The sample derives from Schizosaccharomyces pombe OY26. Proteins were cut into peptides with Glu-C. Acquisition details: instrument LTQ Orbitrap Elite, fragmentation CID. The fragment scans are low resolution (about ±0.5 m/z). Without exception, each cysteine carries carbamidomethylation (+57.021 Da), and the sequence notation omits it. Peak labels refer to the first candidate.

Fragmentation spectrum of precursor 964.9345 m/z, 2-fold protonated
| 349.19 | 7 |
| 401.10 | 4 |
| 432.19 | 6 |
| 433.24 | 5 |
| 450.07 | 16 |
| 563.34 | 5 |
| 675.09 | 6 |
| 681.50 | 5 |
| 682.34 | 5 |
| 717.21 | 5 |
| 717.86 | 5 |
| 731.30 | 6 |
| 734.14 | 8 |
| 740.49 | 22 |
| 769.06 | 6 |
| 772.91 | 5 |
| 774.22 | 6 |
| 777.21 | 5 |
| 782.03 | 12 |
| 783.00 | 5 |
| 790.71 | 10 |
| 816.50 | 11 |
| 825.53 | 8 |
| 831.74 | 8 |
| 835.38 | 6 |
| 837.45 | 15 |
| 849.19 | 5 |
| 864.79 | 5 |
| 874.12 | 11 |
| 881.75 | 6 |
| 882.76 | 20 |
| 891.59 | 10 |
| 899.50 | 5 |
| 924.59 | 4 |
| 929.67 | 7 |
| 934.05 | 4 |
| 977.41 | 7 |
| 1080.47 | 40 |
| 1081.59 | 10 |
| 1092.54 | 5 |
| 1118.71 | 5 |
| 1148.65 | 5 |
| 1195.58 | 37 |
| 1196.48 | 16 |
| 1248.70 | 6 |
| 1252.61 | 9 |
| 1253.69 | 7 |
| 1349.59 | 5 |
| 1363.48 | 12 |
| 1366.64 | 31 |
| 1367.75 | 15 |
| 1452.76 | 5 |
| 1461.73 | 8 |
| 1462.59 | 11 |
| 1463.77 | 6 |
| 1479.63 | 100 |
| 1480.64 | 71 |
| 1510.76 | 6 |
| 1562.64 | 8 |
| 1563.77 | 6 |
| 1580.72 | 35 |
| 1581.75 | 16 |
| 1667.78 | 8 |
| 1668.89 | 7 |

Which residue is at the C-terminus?
E, glutamate.

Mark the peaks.
y3 = 349.19; b4-18 = 401.10; y4-18 = 432.19; y4 = 450.07; y5 = 563.34; b6 = 681.50; y7-17 = 717.21; y7 = 734.14; b13^2 = 740.49; b14-18^2 = 782.03; b15-18^2 = 825.53; b7 = 837.45; y8 = 849.19; b16^2 = 891.59; y16^2 = 929.67; y9 = 977.41; b9 = 1080.47; b9 isotope = 1081.59; y10 = 1092.54; b10 = 1195.58; b10 isotope = 1196.48; y11 = 1248.70; b11 = 1252.61; b11 isotope = 1253.69; b12-17 = 1349.59; y12 = 1363.48; b12 = 1366.64; b12 isotope = 1367.75; b13-18 = 1461.73; b13-17 = 1462.59; b13-17 isotope = 1463.77; b13 = 1479.63; b13 isotope = 1480.64; y13 = 1510.76; b14-18 = 1562.64; b14 = 1580.72; b14 isotope = 1581.75; b15 = 1667.78; b15 isotope = 1668.89

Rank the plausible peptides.
AFSLFDRDQDGNITSNE, probability 99%